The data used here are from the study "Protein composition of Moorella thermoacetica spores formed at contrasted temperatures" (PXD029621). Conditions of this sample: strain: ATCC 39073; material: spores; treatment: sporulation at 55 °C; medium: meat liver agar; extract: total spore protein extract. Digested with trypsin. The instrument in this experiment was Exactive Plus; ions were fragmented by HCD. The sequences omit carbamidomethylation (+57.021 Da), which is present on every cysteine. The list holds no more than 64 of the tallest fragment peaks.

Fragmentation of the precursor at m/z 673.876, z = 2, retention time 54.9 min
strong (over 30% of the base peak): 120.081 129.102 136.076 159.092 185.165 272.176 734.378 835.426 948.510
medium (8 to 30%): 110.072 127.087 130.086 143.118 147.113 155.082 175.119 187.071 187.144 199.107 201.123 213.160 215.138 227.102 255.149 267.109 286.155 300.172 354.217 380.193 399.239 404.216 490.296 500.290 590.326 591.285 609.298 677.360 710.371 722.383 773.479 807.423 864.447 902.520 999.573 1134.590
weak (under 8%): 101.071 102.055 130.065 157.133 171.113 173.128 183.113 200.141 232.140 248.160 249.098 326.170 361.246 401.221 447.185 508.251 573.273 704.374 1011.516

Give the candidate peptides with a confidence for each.
IVWITGSSTGIGR
Confidence: high, 99%

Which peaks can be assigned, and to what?
* 175.119 = y1
* 232.140 = y2
* 590.326 = y6
* 677.360 = y7
* 734.378 = y8
* 835.426 = y9
* 948.510 = y10
* 1134.590 = y11
* 213.160 = b2
* 399.239 = b3
* 185.165 = a2
* 401.221 = int. WIT
* 500.290 = int. VWIT
* 159.092 = imm(W)

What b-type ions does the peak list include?
b2 and b3.

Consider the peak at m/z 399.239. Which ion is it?
m/z 399.239 is labelled b3, which refers to the first 3 residues (IVW), charge 1+.

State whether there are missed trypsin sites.
It has none.